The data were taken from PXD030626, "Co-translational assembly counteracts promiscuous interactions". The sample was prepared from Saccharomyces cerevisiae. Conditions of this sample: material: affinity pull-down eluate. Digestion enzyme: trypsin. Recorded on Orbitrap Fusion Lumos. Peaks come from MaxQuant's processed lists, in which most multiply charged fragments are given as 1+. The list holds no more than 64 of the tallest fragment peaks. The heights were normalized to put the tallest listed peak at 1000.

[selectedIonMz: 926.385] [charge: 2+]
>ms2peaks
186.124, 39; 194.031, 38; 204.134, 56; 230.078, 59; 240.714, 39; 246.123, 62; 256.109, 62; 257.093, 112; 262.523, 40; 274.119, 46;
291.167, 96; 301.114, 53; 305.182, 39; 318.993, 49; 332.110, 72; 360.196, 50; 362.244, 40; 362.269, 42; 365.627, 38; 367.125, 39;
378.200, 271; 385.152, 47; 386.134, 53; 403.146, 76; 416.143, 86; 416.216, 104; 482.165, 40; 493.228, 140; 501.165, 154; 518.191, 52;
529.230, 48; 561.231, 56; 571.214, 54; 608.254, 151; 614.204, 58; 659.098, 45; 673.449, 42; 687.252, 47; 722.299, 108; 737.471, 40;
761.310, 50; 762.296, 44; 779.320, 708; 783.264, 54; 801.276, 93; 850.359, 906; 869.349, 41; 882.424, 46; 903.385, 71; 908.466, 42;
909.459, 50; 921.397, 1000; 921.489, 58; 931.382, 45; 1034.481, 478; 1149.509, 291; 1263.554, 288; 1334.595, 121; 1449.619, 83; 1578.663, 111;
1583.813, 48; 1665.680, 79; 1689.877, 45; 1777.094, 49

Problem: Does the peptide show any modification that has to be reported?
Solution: No, there is none to report.

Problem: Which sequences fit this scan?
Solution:
1) WSEDANDLAAGNDDSSGK, 0.99

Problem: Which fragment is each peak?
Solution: y2-H2O 186.124 | y2 204.134 | ND internal 230.078 | a2 246.123 | b2-H2O 256.109 | b2 274.119 | y3 291.167 | DAN internal 301.114 | SED internal 332.110 | y4 378.200 | b3-H2O 385.152 | SEDA internal 403.146 | DAND internal 416.143 | y5 493.228 | b4 518.191 | b5-H2O 571.214 | y6 608.254 | y7 722.299 | y8-H2O 761.310 | y8-NH3 762.296 | y8 779.320 | b7-NH3 801.276 | y9 850.359 | y10-H2O 903.385 | y10 921.397 | b8 931.382 | y11 1034.481 | y12 1149.509 | y13 1263.554 | y14 1334.595 | y15 1449.619 | y16 1578.663 | y17 1665.680

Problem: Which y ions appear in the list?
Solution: y2, y3, y4, y5, y6, y7, y8, y9, y10, y11, y12, y13, y14, y15, y16 and y17.

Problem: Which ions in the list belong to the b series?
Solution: b2, b4 and b8.

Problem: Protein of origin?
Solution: Replication factor A protein 2 (RFA2, P26754), residues 101 to 118.

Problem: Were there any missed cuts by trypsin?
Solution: Count: 0.